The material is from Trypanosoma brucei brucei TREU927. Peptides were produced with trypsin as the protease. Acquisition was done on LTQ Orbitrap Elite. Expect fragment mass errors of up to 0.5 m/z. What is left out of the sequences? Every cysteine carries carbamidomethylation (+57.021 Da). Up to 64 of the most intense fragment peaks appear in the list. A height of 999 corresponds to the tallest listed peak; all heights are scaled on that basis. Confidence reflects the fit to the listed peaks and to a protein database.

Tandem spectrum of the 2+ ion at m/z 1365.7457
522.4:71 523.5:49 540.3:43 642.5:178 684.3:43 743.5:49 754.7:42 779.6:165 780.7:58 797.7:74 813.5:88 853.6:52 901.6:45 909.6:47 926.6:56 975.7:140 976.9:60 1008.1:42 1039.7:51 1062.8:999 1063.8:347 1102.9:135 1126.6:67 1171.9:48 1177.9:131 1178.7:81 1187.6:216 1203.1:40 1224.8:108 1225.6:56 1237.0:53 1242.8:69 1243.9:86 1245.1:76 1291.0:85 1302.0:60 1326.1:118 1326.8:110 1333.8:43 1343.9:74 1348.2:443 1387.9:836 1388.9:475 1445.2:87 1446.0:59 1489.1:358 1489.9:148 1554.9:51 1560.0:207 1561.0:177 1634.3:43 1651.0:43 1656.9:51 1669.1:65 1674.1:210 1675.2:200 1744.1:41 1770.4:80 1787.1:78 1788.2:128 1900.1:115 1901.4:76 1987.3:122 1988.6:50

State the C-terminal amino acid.
Arginine, symbol R.

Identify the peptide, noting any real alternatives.
EIDSLWSLLNATPLDSPVHGILALR (confident)

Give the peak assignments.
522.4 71 ?
523.5 49 ?
540.3 43 b5-18
642.5 178 y6
684.3 43 ?
743.5 49 ?
754.7 42 ?
779.6 165 y7
780.7 58 ?
797.7 74 ?
813.5 88 b7-18
853.6 52 ?
901.6 45 ?
909.6 47 ?
926.6 56 b8-18
975.7 140 y9
976.9 60 y9 isotope
1008.1 42 ?
1039.7 51 b9-18
1062.8 999 y10
1063.8 347 y10 isotope
1102.9 135 ?
1126.6 67 ?
1171.9 48 b10
1177.9 131 y11
1178.7 81 y11 isotope
1187.6 216 y22^2
1203.1 40 ?
1224.8 108 b11-18
1225.6 56 ?
1237.0 53 ?
1242.8 69 b11
1243.9 86 ?
1245.1 76 ?
1291.0 85 y12
1302.0 60 ?
1326.1 118 ?
1326.8 110 b12-17
1333.8 43 ?
1343.9 74 b12
1348.2 443 ?
1387.9 836 y13
1388.9 475 y13 isotope
1445.2 87 ?
1446.0 59 ?
1489.1 358 y14
1489.9 148 y14 isotope
1554.9 51 ?
1560.0 207 y15
1561.0 177 y15 isotope
1634.3 43 ?
1651.0 43 b15-18
1656.9 51 ?
1669.1 65 b15
1674.1 210 y16
1675.2 200 y16 isotope
1744.1 41 ?
1770.4 80 ?
1787.1 78 y17
1788.2 128 ?
1900.1 115 y18
1901.4 76 ?
1987.3 122 y19
1988.6 50 ?